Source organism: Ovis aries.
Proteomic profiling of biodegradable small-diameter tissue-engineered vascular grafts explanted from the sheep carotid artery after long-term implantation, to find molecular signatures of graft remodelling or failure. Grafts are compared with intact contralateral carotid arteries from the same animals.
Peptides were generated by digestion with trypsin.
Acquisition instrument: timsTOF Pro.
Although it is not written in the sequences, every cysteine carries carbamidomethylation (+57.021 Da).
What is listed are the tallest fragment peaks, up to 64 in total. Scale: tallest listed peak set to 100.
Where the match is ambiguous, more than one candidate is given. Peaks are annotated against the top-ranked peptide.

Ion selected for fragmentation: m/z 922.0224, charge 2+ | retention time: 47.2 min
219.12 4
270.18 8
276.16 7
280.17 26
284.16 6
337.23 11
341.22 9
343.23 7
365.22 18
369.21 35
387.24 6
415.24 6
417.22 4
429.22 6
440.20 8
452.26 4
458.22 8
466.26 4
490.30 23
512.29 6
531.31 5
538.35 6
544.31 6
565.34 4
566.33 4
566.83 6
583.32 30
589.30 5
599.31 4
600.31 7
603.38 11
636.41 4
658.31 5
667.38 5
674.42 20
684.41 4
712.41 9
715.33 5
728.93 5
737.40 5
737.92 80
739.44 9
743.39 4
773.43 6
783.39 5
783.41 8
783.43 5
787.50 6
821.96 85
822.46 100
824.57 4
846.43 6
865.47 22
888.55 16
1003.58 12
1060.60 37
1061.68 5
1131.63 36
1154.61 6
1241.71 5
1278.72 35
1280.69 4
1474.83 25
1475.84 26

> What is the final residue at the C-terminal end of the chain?
That is arginine (R).

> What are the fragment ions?
m/z 490.30: y4+
m/z 603.38: y5+ +L
m/z 674.42: y6+ +A
m/z 787.50: y7+ +I
m/z 888.55: y8+ +T
m/z 1003.58: y9+ +D
m/z 1060.60: y10+ +G
m/z 1131.63: y11+ +A
m/z 566.33: y11++
m/z 1278.72: y12+ +F
m/z 1474.83: y14+ +PV
m/z 737.92: y14++
m/z 773.43: y15++ +A
m/z 821.96: y16++ +P
m/z 865.47: y17++ +S
m/z 369.21: b4+
m/z 466.26: b5+ +P
m/z 565.34: b6+ +V
m/z 712.41: b7+ +F
m/z 783.43: b8+ +A
m/z 728.93: y14-H2O++
m/z 280.17: b3-H2O+
m/z 822.46: b9-H2O+
m/z 270.18: a3+
m/z 341.22: a4+
m/z 684.41: a7+
m/z 365.22: internal PAPV
m/z 512.29: internal PAPVF
m/z 583.32: internal PAPVFA
m/z 566.83: y11++ iso1
m/z 1475.84: y14+ iso1

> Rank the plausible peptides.
ISPAPVFAGDTIALTITR, very high, 99%

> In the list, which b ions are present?
b4, b5, b6, b7 and b8.